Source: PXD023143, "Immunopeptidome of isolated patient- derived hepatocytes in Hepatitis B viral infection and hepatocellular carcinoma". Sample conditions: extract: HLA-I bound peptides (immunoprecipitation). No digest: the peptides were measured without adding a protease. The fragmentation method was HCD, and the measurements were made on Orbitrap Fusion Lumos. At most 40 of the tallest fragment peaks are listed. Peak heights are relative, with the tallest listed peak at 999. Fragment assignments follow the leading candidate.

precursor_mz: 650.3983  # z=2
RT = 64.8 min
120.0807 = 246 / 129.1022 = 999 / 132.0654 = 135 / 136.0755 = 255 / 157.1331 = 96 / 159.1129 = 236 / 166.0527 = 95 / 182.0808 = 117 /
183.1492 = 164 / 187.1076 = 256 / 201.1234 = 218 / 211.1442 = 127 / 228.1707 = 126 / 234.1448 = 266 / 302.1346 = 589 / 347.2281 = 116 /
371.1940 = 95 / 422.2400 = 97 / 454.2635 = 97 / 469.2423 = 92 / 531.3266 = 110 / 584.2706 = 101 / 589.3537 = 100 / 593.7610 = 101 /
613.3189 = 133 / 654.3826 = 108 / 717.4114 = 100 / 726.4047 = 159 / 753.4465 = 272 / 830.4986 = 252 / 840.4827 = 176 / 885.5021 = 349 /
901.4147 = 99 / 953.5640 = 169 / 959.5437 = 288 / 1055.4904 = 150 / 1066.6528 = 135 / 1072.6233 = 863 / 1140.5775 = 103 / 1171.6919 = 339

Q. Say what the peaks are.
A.
y1-18 129.1022
y9 1072.6233
y10 1171.6919
y8 959.5437
y2 234.1448
y7 830.4986
b7 840.4827
b8 953.5640
b9 1066.6528
b2-17 211.1442
b2 228.1707
y3 347.2281
y6 717.4114
y5 589.3537
internal-ELQ 371.1940

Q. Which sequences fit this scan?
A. KVIELQEIISK (very strong)

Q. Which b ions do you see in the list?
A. b2, b7, b8 and b9.

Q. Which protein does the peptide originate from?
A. Liprin-alpha-1 (PPFIA1, Q13136), residues 251 to 261.

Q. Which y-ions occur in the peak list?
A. y2, y3, y5, y6, y7, y8, y9 and y10.

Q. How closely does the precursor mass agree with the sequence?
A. m/z (calc) = 650.3978; error = +0.8 ppm.